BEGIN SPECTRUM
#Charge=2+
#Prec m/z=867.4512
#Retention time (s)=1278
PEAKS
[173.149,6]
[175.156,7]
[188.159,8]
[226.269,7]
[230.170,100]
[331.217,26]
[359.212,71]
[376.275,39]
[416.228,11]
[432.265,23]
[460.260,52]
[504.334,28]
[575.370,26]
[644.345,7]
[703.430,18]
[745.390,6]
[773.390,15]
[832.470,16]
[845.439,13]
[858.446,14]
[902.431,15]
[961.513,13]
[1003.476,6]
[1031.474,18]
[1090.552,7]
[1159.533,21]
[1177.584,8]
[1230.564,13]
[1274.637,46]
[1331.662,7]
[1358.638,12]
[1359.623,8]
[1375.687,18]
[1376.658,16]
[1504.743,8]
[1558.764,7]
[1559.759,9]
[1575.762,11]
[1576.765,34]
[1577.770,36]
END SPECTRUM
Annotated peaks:
| m/z | ion |
|---|---|
| 376.28 | y1 |
| 504.33 | y2 |
| 575.37 | y3 |
| 703.43 | y4 |
| 832.47 | y5 |
| 961.51 | y6 |
| 1090.55 | y7 |
| 1177.58 | y8 |
| 1274.64 | y9 |
| 1375.69 | y10 |
| 359.21 | b1 |
| 460.26 | b2 |
| 644.35 | b4 |
| 773.39 | b5 |
| 902.43 | b6 |
| 1031.47 | b7 |
| 1159.53 | b8 |
| 1230.56 | b9 |
| 1358.64 | b10 |
| 331.22 | a1 |
| 432.27 | a2 |
| 745.39 | a5 |
| 1003.48 | a7 |
| 858.45 | prec-18^2+ |
| 230.17 | tag ion |
Likeliest peptide: [+229.1629]-ETPSEEEQAQK[+229.1629] (very strong, 99%)
Elemental formula: C67[13C]8H122N16[15N]2O28 | Monoisotopic mass: 1732.8885 Da | Precursor error: -0.4 ppm | Intensity explained: 77% | Bond coverage: 10 of 10

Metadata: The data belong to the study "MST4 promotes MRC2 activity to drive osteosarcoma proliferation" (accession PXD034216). Sample origin: Homo sapiens. Recorded for this sample: strain: SaOS-2; material: osteosarcoma cells; tmt mix: MST4 overexpression and empty vector control, three replicates each. Digestion was done with trypsin. Spectra were acquired by HCD fragmentation; the instrument was Orbitrap Fusion.